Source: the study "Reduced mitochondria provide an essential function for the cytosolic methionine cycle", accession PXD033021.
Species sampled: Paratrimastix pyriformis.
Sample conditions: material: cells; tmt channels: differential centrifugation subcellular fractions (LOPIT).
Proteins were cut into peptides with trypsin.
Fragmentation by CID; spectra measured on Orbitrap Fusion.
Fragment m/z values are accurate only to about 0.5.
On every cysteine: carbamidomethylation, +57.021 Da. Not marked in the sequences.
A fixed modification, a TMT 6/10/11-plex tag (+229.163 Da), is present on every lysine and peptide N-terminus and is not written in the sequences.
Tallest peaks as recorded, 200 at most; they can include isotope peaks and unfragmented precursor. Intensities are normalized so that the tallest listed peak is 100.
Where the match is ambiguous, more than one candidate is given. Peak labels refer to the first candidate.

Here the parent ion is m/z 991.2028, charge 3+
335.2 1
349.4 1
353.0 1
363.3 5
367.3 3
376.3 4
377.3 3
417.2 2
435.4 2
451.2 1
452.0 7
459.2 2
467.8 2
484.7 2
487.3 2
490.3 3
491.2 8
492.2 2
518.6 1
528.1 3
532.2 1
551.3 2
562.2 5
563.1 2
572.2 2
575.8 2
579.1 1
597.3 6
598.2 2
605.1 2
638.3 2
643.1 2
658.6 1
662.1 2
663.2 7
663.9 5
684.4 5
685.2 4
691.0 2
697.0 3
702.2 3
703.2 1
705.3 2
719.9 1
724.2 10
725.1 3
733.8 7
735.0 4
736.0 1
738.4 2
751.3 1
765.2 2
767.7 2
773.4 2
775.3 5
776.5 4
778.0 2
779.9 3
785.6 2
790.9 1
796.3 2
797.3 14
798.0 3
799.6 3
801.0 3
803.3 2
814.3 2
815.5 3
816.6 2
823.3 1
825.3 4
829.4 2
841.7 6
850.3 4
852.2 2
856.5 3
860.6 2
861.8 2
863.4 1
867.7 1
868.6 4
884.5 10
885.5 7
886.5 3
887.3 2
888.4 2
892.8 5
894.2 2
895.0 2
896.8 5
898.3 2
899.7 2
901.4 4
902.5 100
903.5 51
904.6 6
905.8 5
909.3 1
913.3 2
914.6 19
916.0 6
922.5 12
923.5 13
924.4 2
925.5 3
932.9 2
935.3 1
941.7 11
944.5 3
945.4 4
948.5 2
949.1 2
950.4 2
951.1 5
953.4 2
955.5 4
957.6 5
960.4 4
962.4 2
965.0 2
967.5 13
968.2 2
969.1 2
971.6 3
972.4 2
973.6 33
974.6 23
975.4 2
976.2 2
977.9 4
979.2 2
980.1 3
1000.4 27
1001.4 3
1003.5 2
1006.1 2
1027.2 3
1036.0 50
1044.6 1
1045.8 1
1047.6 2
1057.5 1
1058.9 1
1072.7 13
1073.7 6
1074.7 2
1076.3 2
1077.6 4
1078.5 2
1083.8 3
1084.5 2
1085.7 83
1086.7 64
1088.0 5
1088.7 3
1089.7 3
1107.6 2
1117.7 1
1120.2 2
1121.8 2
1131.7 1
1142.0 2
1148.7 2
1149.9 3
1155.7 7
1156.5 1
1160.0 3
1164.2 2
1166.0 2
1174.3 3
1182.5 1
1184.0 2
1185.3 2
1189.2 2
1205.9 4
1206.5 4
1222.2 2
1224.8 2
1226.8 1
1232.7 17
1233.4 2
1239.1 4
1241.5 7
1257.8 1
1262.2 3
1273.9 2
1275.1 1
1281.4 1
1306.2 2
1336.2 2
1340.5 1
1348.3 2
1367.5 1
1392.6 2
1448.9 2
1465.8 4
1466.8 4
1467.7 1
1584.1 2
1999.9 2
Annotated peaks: y1 +K 376.3 | y2 +D 491.2 | y3 +A 562.2 | y7 902.5 | y8 +A 973.6 | y9 +V 1072.7 | b5 775.3 | b6 +F 922.5 | b7 +Y 1085.7 | b11 1465.8 | b16^2 1000.4 | b17^2 +A 1036.0 | y7-H2O 884.5 | b15-H2O^2 941.7 | y3 M+1 563.1 | y7 M+1 903.5 | y8 M+1 974.6 | y9 M+1 1073.7 | b7 M+1 1086.7 | b11 M+1 1466.8
Matches:
1. DM(ox)GLLFYPPSVSFSLVAPAATADK	0.99
Mass error: +1.6 ppm
Bonds covered: 10 of 23
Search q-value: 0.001
Precursor neutral mass: 2970.587 Da
Order not shown by the fragments: D1-L5, P8-V11, S12-L15, P18-T21